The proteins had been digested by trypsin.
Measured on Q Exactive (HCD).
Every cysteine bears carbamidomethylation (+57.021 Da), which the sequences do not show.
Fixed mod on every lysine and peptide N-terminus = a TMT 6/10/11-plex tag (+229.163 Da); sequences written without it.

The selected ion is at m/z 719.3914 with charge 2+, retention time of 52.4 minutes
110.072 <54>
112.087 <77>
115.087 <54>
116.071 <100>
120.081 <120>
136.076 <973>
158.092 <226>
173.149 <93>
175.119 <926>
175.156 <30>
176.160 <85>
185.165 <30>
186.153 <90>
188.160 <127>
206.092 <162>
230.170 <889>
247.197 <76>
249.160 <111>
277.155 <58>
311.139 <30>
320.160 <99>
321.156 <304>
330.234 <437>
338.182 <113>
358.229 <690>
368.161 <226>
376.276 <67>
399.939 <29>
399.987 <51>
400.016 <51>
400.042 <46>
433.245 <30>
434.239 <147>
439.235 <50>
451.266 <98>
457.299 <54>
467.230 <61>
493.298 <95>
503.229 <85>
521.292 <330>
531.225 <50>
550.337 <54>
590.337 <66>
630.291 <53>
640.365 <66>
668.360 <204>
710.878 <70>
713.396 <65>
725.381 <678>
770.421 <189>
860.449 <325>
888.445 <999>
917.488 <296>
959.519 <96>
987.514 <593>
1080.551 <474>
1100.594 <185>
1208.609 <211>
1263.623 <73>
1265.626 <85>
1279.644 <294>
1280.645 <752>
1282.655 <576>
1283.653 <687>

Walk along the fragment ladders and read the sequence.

Precursor: m/z 719.3914; charge: 2+; neutral mass: 1436.768 Da.

y series read C-terminus first; origin at water plus a proton (19.018):
y1 175.119: +156.101 = R
y2 338.182: +163.063 = Y
y3 451.266: +113.084 = L/I
y4 550.337: +99.071 = V
y5 713.396: +163.059 = Y
y6 770.421: +57.025 = G
y7 917.488: +147.067 = F
y8 1080.551: +163.063 = Y
Delta (MH+ - last y): 357.22 = Q with the terminal +229.16

Reading from the N-terminal end, the b series starts at a proton (1.007):
b1 358.229: +357.222 = Q with the terminal +229.16
b2 521.292: +163.063 = Y
b3 668.360: +147.068 = F
b4 725.381: +57.021 = G
b5 888.445: +163.064 = Y
b6 987.514: +99.069 = V
b7 1100.594: +113.080 = L/I
Last b ion to MH+ minus water: 319.17 = a gap that may be R + Y (this step gives no order)

The spectrum matches QYFGYVLYR, whose calculated mass is 1436.766 Da. Note that the steps do not separate L from I.

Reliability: 0.99
Fragment assignments: 175.119 is y_1 | 338.182 is y_2 | 451.266 is y_3 | 550.337 is y_4 | 713.396 is y_5 | 770.421 is y_6 | 917.488 is y_7 | 1080.551 is y_8 | 358.229 is b_1 | 521.292 is b_2 | 668.360 is b_3 | 725.381 is b_4 | 888.445 is b_5 | 987.514 is b_6 | 1100.594 is b_7 | 158.092 is y_1-17 | 321.156 is y_2-17 | 434.239 is y_3-17 | 330.234 is a_1 | 493.298 is a_2 | 640.365 is a_3 | 860.449 is a_5 | 959.519 is a_6 | 710.878 is precursor-17^2+ | 249.160 is internal LY-28 | 277.155 is internal LY | 311.139 is internal YF | 320.160 is internal GYV | 368.161 is internal YFG | 433.245 is internal GYVL | 467.230 is internal FGYV | 531.225 is internal YFGY | 112.087 is R-17 immonium | 120.081 is F immonium | 136.076 is Y immonium | 230.170 is whole tag